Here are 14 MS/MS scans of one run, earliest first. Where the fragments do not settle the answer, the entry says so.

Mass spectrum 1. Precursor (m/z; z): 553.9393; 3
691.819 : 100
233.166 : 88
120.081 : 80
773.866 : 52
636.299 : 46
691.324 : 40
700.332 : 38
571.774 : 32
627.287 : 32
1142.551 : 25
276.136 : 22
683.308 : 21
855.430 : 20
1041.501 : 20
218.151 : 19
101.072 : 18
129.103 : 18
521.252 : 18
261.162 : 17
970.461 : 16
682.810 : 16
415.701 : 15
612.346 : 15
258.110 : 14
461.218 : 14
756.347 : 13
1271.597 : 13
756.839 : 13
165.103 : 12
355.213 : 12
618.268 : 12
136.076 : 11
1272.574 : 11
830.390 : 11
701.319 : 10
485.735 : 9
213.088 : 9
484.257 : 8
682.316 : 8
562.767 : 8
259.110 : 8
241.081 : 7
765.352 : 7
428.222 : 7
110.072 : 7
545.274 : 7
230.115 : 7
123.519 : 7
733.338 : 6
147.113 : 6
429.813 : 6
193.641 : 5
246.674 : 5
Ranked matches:
#1 IFQETADNEKEHAK [99%]
PTMs: none
Annotated peaks:
| m/z | ion |
|---|---|
| 101.072 | imm Q |
| 110.072 | imm H |
| 120.081 | imm F |
| 129.103 | y1-H2O |
| 147.113 | y1 |
| 218.151 | y2 |
| 230.115 | internal-QE-CO |
| 233.166 | a2 |
| 258.110 | internal-QE |
| 261.162 | b2 |
| 276.136 | internal-FQ |
| 355.213 | y3 |
| 428.222 | y7++ |
| 484.257 | y4 |
| 485.735 | y8++ |
| 521.252 | y9++ |
| 562.767 | y10-H2O++ |
| 571.774 | y10++ |
| 612.346 | y5 |
| 627.287 | y11-H2O++ |
| 636.299 | y11++ |
| 691.324 | y12-H2O++ |
| 691.819 | y12-NH3++ |
| 700.332 | y12++ |
| 765.352 | y13-NH3++ |
| 773.866 | y13++ |
| 855.430 | y7 |
| 970.461 | y8 |
| 1041.501 | y9 |
| 1142.551 | y10 |
| 1271.597 | y11 |

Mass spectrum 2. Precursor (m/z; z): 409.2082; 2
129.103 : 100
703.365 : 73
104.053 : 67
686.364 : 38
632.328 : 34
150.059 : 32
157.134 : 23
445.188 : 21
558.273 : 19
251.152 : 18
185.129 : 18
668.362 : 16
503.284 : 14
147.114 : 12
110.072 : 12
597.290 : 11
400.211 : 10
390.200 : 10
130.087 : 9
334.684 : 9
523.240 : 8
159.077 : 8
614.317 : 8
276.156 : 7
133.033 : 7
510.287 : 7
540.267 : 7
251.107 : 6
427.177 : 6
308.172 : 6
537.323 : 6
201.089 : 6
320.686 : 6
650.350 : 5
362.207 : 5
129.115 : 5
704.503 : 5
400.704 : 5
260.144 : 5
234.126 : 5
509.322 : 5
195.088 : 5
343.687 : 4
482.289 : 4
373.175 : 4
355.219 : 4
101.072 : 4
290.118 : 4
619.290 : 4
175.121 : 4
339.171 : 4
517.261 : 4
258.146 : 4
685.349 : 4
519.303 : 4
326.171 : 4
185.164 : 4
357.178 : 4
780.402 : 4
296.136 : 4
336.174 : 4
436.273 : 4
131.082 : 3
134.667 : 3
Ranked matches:
#1 MKLHGTM [99%]
PTMs: none
Annotated peaks:
| m/z | ion |
|---|---|
| 104.053 | imm M |
| 110.072 | imm H |
| 150.059 | y1 |
| 251.107 | y2 |
| 260.144 | b2 |
| 290.118 | y3-H2O |
| 296.136 | internal-HGT |
| 308.172 | internal-LHG |
| 326.171 | b6-NH3++ |
| 334.684 | b6++ |
| 343.687 | y6++ |
| 355.219 | b3-H2O |
| 427.177 | y4-H2O |
| 445.188 | y4 |
| 482.289 | a4 |
| 510.287 | b4 |
| 540.267 | y5-H2O |
| 558.273 | y5 |
| 650.350 | b6-H2O |
| 668.362 | b6 |
| 686.364 | y6 |

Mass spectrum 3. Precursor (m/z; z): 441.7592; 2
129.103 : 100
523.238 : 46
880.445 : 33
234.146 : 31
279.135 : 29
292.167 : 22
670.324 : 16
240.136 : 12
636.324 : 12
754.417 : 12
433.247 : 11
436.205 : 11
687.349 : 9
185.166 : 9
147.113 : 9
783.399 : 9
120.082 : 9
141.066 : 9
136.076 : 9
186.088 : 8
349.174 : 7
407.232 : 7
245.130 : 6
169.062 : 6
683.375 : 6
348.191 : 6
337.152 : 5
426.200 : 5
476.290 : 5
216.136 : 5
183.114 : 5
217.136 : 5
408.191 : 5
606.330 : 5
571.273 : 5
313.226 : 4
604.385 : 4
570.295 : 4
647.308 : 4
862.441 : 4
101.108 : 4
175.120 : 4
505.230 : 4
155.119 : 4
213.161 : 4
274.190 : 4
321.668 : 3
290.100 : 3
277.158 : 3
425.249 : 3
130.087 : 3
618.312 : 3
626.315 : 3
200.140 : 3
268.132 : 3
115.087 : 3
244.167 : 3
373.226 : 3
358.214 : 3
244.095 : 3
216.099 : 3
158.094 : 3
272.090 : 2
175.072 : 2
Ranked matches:
#1 KAIYKPY [98%]
PTMs: none
Annotated peaks:
| m/z | ion |
|---|---|
| 101.108 | a1 |
| 136.076 | imm Y |
| 183.114 | b2-NH3 |
| 200.140 | b2 |
| 279.135 | y2 |
| 313.226 | b3 |
| 407.232 | y3 |
| 433.247 | p-NH3++ |
| 476.290 | b4 |
| 570.295 | y4 |
| 604.385 | b5 |
| 683.375 | y5 |
| 754.417 | y6 |

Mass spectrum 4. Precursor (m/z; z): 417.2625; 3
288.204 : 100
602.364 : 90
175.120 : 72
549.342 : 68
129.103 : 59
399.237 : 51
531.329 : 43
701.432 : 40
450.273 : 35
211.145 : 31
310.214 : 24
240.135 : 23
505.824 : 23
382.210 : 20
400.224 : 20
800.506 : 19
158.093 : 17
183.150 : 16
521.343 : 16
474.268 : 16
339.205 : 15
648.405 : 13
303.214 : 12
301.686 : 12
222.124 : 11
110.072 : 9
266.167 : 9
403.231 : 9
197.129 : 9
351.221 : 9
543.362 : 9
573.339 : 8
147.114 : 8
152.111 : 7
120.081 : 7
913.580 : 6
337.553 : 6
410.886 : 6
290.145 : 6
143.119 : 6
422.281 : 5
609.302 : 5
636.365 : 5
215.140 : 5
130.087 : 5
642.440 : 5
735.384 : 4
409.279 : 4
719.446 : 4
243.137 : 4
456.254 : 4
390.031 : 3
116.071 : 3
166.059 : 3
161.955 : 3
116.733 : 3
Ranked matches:
#1 (pyro)-EKPLVVALDRK [70%]
Annotated peaks:
| m/z | ion |
|---|---|
| 129.103 | y1-H2O |
| 130.087 | y1-NH3 |
| 147.114 | y1 |
| 152.111 | y2++ |
| 183.150 | internal-PL-CO |
| 211.145 | internal-PL |
| 222.124 | b2-H2O |
| 240.135 | b2 |
| 266.167 | y4++ |
| 301.686 | y5++ |
| 303.214 | y2 |
| 310.214 | internal-PLV |
| 337.553 | y9+++ |
| 351.221 | y6++ |
| 422.281 | a4 |
| 450.273 | b4 |
| 505.824 | y9++ |
| 521.343 | a5 |
| 531.329 | y4 |
| 549.342 | b5 |
| 602.364 | y5 |
| 648.405 | b6 |
| 701.432 | y6 |
| 719.446 | b7 |
| 800.506 | y7 |
| 913.580 | y8 |

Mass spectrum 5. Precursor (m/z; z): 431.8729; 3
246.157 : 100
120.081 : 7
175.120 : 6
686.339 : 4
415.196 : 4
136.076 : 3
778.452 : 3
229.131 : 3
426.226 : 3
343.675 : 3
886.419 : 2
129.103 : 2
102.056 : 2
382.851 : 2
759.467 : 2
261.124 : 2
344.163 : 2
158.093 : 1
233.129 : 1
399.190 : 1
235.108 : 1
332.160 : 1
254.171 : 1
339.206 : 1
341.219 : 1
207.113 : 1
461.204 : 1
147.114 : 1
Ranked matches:
#1 FPYAEPYNHR [75%]
Annotated peaks:
| m/z | ion |
|---|---|
| 102.056 | imm E |
| 120.081 | imm F |
| 136.076 | imm Y |
| 158.093 | y1-NH3 |
| 175.120 | y1 |
| 343.675 | y5++ |
| 382.851 | y9+++ |
| 399.190 | y6-H2O++ |
| 426.226 | y3 |
| 686.339 | y5 |
| 886.419 | y7 |

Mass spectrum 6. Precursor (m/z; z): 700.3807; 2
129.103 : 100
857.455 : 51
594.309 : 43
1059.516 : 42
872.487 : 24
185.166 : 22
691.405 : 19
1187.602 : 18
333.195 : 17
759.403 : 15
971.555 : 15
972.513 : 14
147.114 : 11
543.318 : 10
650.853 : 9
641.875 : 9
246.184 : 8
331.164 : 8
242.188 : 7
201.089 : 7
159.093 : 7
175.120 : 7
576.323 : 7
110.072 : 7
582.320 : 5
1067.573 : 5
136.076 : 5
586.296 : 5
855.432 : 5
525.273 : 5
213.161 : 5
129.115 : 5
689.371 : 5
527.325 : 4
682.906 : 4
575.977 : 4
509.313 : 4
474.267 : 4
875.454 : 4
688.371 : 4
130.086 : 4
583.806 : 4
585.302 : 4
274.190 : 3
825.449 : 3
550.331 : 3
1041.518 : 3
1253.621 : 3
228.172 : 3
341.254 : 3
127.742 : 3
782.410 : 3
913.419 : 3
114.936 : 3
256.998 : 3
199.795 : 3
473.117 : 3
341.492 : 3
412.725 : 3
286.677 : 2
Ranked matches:
#1 VIKSDPANLEWK [90%]
PTMs: none
Annotated peaks:
| m/z | ion |
|---|---|
| 129.103 | y1-H2O |
| 130.086 | y1-NH3 |
| 147.114 | y1 |
| 159.093 | imm W |
| 185.166 | a2 |
| 213.161 | b2 |
| 242.188 | internal-IK |
| 331.164 | internal-KSD |
| 333.195 | y2 |
| 341.254 | b3 |
| 525.273 | internal-PANLE |
| 543.318 | b5 |
| 585.302 | y10-H2O++ |
| 594.309 | y10++ |
| 650.853 | y11++ |
| 689.371 | y5 |
| 825.449 | b8 |
| 857.455 | y7 |
| 1041.518 | y9-H2O |
| 1059.516 | y9 |
| 1067.573 | b10 |
| 1187.602 | y10 |

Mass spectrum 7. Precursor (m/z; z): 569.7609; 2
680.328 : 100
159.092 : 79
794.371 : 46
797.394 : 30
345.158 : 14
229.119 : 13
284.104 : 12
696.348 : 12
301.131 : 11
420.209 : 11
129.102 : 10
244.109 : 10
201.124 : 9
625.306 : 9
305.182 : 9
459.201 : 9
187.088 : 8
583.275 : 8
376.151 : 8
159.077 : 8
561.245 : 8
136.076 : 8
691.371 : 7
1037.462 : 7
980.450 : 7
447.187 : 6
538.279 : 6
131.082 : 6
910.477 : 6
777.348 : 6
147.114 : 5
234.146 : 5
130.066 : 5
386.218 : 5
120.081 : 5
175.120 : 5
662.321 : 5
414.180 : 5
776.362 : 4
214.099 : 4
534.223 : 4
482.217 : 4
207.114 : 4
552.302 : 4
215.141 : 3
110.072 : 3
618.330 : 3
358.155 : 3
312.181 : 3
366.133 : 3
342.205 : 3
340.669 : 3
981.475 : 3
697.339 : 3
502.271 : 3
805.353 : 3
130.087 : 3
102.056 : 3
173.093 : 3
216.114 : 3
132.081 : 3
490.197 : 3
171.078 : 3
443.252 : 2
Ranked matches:
#1 TGWNPYDASK [90%]
PTMs: none
Annotated peaks:
| m/z | ion |
|---|---|
| 129.102 | y1-H2O |
| 130.087 | y1-NH3 |
| 131.082 | a2 |
| 136.076 | imm Y |
| 147.114 | y1 |
| 159.077 | b2 |
| 159.092 | imm W |
| 216.114 | internal-GW-CO |
| 234.146 | y2 |
| 244.109 | internal-GW |
| 301.131 | internal-WN |
| 305.182 | y3 |
| 340.669 | y6++ |
| 345.158 | b3 |
| 358.155 | internal-GWN |
| 376.151 | internal-PYD |
| 420.209 | y4 |
| 447.187 | internal-PYDA |
| 459.201 | b4 |
| 482.217 | y8-NH3++ |
| 490.197 | internal-NPYD |
| 534.223 | internal-PYDAS |
| 561.245 | p-NH3++ |
| 583.275 | y5 |
| 662.321 | y6-H2O |
| 680.328 | y6 |
| 776.362 | y7-H2O |
| 777.348 | y7-NH3 |
| 794.371 | y7 |
| 980.450 | y8 |

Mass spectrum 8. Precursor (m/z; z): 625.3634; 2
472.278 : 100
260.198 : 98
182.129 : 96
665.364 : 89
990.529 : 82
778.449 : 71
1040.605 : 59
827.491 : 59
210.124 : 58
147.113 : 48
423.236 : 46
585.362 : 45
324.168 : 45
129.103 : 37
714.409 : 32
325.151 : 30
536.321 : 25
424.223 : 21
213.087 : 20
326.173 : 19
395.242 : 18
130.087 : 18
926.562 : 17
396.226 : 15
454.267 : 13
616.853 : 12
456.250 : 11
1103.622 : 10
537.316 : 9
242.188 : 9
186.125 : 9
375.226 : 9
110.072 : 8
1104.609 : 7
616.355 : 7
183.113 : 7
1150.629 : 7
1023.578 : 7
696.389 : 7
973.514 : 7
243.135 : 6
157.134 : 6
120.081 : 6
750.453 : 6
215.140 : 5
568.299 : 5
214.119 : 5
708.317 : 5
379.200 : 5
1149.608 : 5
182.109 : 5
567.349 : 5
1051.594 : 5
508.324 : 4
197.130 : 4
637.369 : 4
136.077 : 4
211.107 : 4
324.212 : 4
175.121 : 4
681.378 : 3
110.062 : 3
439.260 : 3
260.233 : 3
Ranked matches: no peptide assigned

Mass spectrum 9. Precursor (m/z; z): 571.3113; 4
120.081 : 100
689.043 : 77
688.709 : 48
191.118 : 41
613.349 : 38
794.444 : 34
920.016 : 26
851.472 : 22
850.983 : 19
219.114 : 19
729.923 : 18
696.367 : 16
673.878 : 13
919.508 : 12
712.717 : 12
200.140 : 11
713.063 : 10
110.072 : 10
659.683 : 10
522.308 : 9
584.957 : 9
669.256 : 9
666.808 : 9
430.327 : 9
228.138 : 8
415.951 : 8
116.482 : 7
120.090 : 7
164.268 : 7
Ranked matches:
#1 FAPEHLELVVRD(me)PFSWLGR [25%]
#2 FAPEHLELVVR(me)DPFSWLGR [10%]
Annotated peaks under the best match:
| m/z | ion |
|---|---|
| 110.072 | imm H |
| 120.081 | imm F |
| 191.118 | a2 |
| 219.114 | b2 |
| 613.349 | y15+++ |
| 688.709 | y17+++ |
| 689.043 | y17+++ M+1 |
| 729.923 | y12++ |
| 794.444 | y13++ |
| 850.983 | y14++ |
| 919.508 | y15++ |
| 920.016 | y15++ M+1 |

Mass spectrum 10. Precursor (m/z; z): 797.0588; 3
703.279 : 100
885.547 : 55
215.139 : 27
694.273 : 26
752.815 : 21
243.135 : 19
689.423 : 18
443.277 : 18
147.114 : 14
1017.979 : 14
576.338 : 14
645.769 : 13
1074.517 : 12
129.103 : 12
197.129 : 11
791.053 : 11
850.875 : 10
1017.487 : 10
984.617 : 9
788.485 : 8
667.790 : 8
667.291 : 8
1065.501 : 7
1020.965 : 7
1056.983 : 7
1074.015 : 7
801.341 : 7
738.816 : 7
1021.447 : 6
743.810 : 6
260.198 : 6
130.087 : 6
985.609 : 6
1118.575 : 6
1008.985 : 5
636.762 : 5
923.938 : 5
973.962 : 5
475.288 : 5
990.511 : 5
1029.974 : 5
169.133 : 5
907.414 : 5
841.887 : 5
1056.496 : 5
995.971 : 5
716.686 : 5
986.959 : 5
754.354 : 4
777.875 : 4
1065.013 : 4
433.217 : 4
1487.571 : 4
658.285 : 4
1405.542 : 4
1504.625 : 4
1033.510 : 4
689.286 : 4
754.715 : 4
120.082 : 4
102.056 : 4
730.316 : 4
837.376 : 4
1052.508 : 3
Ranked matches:
#1 ELLSTYEFPGDDVPVITGSALK, carrying a calcium ion in place of two protons (+37.947 Da) at an undetermined site [90%]
Annotated peaks:
| m/z | ion |
|---|---|
| 102.056 | a1 |
| 120.082 | imm F |
| 129.103 | y1-H2O |
| 130.087 | y1-NH3 |
| 147.114 | y1 |
| 169.133 | internal-VP-CO |
| 197.129 | internal-VP |
| 215.139 | a2 |
| 243.135 | b2 |
| 260.198 | y2 |
| 443.277 | y9++ |
| 475.288 | y5 |
| 576.338 | y6 |
| 689.423 | y7 |
| 788.485 | y8 |
| 791.053 | p-H2O+++ |
| 885.547 | y9 |
| 973.962 | y18++ |
| 984.617 | y10 |
| 1017.487 | y19++ |
| 1065.013 | y20-H2O++ |
| 1065.501 | y20-NH3++ |
| 1074.015 | y20++ |
| 1074.517 | y20++ M+1 |
| 1405.542 | b12 |
| 1504.625 | b13 |

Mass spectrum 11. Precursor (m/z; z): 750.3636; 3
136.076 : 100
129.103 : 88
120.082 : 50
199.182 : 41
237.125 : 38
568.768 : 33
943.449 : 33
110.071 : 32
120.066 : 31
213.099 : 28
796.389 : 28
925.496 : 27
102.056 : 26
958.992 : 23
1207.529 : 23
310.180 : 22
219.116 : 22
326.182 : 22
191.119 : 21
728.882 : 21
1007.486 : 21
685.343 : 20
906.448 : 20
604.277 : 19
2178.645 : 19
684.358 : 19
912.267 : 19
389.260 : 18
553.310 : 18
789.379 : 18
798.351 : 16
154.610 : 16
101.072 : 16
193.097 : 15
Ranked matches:
#1 FAMKPMSVDEAVMQMNLLGH [90%]
PTMs: none
Annotated peaks:
| m/z | ion |
|---|---|
| 101.072 | imm Q |
| 102.056 | imm E |
| 110.071 | imm H |
| 120.082 | imm F |
| 191.119 | a2 |
| 213.099 | y2 |
| 219.116 | b2 |
| 326.182 | y3 |
| 553.310 | y5 |
| 568.768 | b10++ |
| 604.277 | b11++ |
| 684.358 | y6 |
| 943.449 | y8 |
| 1007.486 | b9 |
| 1207.529 | b11 |

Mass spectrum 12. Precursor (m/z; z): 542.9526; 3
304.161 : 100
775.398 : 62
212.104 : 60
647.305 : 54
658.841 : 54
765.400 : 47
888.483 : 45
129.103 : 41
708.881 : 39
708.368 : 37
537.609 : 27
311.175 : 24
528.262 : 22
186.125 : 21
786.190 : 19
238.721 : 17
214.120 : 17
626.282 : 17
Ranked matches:
#1 PNVGEEILKDLDER [99%]
PTMs: none
Annotated peaks:
| m/z | ion |
|---|---|
| 186.125 | internal-NV-CO |
| 212.104 | b2 |
| 214.120 | internal-NV |
| 304.161 | y2 |
| 311.175 | b3 |
| 626.282 | b6 |
| 647.305 | y5 |
| 658.841 | y11++ |
| 708.368 | y12++ |
| 765.400 | y13++ |
| 775.398 | y6 |
| 888.483 | y7 |

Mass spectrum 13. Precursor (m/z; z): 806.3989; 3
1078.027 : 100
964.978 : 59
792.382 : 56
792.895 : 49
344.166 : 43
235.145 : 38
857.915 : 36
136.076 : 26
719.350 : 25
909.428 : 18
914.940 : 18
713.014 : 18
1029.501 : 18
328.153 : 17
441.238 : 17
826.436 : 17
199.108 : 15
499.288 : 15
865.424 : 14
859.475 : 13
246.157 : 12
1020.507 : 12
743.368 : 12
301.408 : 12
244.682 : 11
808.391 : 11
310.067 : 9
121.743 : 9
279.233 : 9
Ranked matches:
#1 YVPETLMPALEELTAAYQEAR, carrying a sodium ion in place of a proton (+21.982 Da) at an undetermined site [40%]
Annotated peaks:
| m/z | ion |
|---|---|
| 136.076 | imm Y |
| 235.145 | a2 |
| 246.157 | y2 |
| 328.153 | internal-PET |
| 441.238 | internal-PETL |
| 719.350 | y6-H2O |
| 792.382 | y14++ |
| 808.391 | y7 |
| 857.915 | y15++ |
| 909.428 | y8 |
| 964.978 | y17++ |
| 1020.507 | y18-H2O++ |
| 1029.501 | y18++ |
| 1078.027 | y19++ |

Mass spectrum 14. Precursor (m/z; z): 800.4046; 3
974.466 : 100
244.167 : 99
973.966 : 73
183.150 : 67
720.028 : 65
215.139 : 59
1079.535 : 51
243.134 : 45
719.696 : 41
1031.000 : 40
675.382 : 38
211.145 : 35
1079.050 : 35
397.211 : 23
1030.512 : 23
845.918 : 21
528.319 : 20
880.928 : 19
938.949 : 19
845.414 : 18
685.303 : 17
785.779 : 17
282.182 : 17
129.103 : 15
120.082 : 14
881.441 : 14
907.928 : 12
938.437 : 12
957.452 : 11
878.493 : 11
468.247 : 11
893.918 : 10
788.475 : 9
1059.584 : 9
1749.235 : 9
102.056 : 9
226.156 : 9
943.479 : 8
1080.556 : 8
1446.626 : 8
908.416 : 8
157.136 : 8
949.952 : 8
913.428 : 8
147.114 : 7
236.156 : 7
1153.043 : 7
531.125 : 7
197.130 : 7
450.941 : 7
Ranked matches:
#1 LEPLADAPFEFTEEIFGGAVPK + a sodium ion in place of a proton (+21.982 Da) (site open) [90%]
Annotated peaks:
| m/z | ion |
|---|---|
| 102.056 | imm E |
| 120.082 | imm F |
| 129.103 | y1-H2O |
| 147.114 | y1 |
| 215.139 | a2 |
| 226.156 | y2-H2O |
| 243.134 | b2 |
| 244.167 | y2 |
| 282.182 | internal-PLA |
| 397.211 | internal-PLAD |
| 468.247 | internal-PLADA |
| 528.319 | y6 |
| 675.382 | y7 |
| 719.696 | y20+++ |
| 720.028 | y20+++ M+1 |
| 788.475 | y8 |
| 845.414 | y15++ |
| 845.918 | y15++ M+1 |
| 880.928 | y16++ |
| 938.437 | y17++ |
| 973.966 | y18++ |
| 974.466 | y18++ M+1 |
| 1030.512 | y19++ |
| 1079.050 | y20++ |

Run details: Organism: Desulfofundulus sp. TPOSR. Conditions of this sample: strain: TPOSR (DSM 110707); genome: GCF_011393055.1; material: cells; treatment: lactate (20 mM) as electron donor; time: mid-exponential phase. Digestion protease: trypsin. Mass spectrometer Orbitrap Exploris 480, fragmentation HCD.